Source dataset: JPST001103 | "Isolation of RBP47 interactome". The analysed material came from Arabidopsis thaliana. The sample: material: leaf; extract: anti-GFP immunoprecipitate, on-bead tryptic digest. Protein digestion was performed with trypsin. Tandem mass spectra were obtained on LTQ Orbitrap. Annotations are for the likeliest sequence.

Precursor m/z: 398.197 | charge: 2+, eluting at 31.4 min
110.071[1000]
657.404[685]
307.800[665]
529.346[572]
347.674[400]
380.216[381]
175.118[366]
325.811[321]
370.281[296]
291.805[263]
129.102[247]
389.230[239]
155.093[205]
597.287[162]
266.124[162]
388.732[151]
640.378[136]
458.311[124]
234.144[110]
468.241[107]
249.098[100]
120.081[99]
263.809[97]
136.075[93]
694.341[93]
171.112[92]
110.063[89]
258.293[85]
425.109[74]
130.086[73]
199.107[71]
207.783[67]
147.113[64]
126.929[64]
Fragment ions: 120.081 imm(F), 129.102 y1-H2O+, 130.086 y1-NH3+, 147.113 y1+, 171.112 a2+, 199.107 b2+, 234.144 y2+, 347.674 y6++, 468.241 y4+, 597.287 y5+, 694.341 y6+
Potential peptides:
1) TPESFSK (confident)
Modified residues: none; Molecular formula: C35H54N8O13; Theoretical neutral mass: 794.3810 Da; Share of listed intensity explained: 20%; Backbone bonds with an ion: 5 of 6; Neutral mass: 794.379 Da; Stretches of unproven order: S4-F5